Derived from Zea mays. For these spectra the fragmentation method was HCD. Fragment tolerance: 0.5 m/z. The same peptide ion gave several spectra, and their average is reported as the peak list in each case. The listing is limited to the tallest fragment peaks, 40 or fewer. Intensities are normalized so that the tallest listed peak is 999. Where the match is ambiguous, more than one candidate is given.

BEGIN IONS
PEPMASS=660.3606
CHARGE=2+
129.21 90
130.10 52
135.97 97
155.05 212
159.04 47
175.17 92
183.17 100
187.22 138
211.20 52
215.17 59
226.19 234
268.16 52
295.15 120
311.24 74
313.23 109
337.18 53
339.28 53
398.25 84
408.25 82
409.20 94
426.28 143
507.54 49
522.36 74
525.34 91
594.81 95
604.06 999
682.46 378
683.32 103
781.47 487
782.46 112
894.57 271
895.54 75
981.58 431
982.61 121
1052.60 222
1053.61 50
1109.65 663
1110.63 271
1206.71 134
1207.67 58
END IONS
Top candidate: IPGASLVC(cam)LSFR
Conf.: secure, 99%
Elemental formula: C59H98N16O16S
Monoisotopic mass: 1318.7067 Da
Fragment assignments:
m/z 175.17: y1
m/z 409.20: y3
m/z 522.36: y4
m/z 682.46: y5
m/z 781.47: y6
m/z 894.57: y7
m/z 981.58: y8
m/z 1052.60: y9
m/z 1109.65: y10
m/z 1206.71: y11
m/z 604.06: y11^2
m/z 211.20: b2
m/z 268.16: b3
m/z 339.28: b4
m/z 426.28: b5
m/z 408.25: b5-H2O
m/z 183.17: a2
m/z 311.24: a4
m/z 398.25: a5
m/z 683.32: y5 iso1
m/z 782.46: y6 iso1
m/z 895.54: y7 iso1
m/z 982.61: y8 iso1
m/z 1053.61: y9 iso1
m/z 1110.63: y10 iso1
m/z 1207.67: y11 iso1